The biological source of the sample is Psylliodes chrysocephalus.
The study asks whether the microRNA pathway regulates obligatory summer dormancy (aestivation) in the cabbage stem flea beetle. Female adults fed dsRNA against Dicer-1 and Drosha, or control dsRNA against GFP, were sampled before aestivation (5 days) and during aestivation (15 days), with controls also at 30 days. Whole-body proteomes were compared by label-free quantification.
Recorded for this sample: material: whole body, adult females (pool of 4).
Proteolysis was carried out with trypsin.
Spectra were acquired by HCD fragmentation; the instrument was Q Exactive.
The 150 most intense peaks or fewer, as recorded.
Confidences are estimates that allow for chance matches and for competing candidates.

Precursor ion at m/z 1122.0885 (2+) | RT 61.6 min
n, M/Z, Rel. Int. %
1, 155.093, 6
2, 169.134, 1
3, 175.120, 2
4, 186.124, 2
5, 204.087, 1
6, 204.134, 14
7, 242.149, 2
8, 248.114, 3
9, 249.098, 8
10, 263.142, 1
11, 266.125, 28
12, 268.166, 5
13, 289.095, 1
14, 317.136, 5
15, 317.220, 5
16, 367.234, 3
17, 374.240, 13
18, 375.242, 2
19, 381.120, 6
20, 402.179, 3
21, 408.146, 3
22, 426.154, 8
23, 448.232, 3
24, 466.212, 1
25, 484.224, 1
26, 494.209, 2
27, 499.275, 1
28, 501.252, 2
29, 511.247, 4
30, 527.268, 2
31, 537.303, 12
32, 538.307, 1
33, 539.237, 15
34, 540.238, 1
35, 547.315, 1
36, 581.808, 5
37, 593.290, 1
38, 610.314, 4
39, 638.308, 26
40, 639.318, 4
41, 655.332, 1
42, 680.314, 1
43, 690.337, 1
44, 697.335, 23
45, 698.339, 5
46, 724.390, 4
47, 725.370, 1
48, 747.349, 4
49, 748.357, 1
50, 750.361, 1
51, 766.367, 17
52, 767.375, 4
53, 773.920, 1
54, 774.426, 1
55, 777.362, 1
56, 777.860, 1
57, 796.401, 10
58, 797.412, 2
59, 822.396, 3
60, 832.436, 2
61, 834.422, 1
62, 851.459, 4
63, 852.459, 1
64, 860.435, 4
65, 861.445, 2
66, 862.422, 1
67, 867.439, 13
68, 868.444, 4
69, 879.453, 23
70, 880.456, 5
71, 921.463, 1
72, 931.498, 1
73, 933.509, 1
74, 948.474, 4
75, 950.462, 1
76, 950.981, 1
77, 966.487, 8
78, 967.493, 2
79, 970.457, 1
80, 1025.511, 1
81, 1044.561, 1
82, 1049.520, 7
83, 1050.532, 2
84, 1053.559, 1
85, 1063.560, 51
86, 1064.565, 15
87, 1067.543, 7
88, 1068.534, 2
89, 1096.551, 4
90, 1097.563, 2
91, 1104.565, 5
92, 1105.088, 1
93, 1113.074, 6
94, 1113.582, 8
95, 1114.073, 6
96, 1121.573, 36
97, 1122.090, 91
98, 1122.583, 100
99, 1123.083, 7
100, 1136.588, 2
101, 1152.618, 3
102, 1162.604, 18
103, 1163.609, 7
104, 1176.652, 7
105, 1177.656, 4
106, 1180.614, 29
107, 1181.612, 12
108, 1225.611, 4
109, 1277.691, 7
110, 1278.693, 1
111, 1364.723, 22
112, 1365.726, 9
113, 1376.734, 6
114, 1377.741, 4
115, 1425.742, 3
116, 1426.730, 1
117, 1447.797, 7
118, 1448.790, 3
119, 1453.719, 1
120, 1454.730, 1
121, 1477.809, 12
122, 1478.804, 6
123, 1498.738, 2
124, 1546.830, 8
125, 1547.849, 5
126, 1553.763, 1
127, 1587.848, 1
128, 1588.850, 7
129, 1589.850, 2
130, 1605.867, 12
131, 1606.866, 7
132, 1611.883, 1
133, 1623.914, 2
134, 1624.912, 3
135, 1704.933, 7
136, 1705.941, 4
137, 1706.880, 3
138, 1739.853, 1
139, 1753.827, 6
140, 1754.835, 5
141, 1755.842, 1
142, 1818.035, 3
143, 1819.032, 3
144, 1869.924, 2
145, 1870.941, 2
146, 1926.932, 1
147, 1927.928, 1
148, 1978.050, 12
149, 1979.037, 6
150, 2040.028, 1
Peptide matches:
1. HQC[+57.0215]LVQLSTLPVAVC[+57.0215]YGIGK | 0.99
Chemical formula: C99H163N27O28S2; Calculated monoisotopic mass: 2242.1602 Da; Explained intensity: 82%; Cleavages seen: 17 of 19; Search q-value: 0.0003; Taxon: Psylliodes chrysocephalus; Observed mass: 2242.162 Da; Order not fixed by the main ion series: P11-V12, G19-K20
Fragment annotation: 186.12 y2-H2O; 204.13 y2; 242.15 QL internal; 248.11 b2-H2O; 249.10 b2-NH3; 266.13 b2; 268.17 PVA internal; 289.10 QC[+57.0215] internal; 317.22 y3; 367.23 PVAV internal; 374.24 y4; 375.24 y4 isotope; 381.12 C[+57.0215]YG internal; 402.18 QC[+57.0215]L internal; 408.15 b3-H2O; 426.15 b3; 494.21 AVC[+57.0215]Y internal; 501.25 QC[+57.0215]LV internal; 511.25 a4; 527.27 PVAVC[+57.0215] internal; 537.30 y5; 538.31 y5 isotope; 539.24 b4; 540.24 b4 isotope; 581.81 b10-H2O++; 610.31 a5; 638.31 b5; 680.31 y6-NH3; 697.34 y6; 698.34 y6 isotope; 724.39 b13++; 766.37 b6; 767.38 b6 isotope; 773.92 b14++; 774.43 b14++ isotope; 796.40 y7; 851.46 a7; 852.46 a7 isotope; 862.42 b7-NH3; 867.44 y8; 868.44 y8 isotope; 879.45 b7; 880.46 b7 isotope; 948.47 b8-H2O; 966.49 b8; 967.49 b8 isotope; 1044.56 y19-H2O++; 1049.52 b9-H2O; 1050.53 b9-H2O isotope; 1053.56 y19++; 1063.56 y10; 1064.57 y10 isotope; 1113.07 parent-H2O++; 1113.58 parent-H2O++ isotope; 1122.09 parent++; 1122.58 parent++ isotope; 1123.08 parent++ 2nd isotope; 1152.62 a10; 1162.60 b10-H2O; 1163.61 b10-H2O isotope; 1176.65 y11; 1177.66 y11 isotope; 1180.61 b10; 1181.61 b10 isotope; 1364.72 y13; 1365.73 y13 isotope; 1376.73 b12; 1377.74 b12 isotope; 1477.81 y14; 1478.80 y14 isotope; 1546.83 b14; 1587.85 y15-H2O; 1588.85 y15-NH3; 1589.85 y15-NH3 isotope; 1605.87 y15; 1606.87 y15 isotope; 1704.93 y16; 1705.94 y16 isotope; 1706.88 b15; 1818.04 y17; 1819.03 y17 isotope; 1869.92 b16; 1870.94 b16 isotope; 1978.05 y18; 1979.04 y18 isotope; 2040.03 b18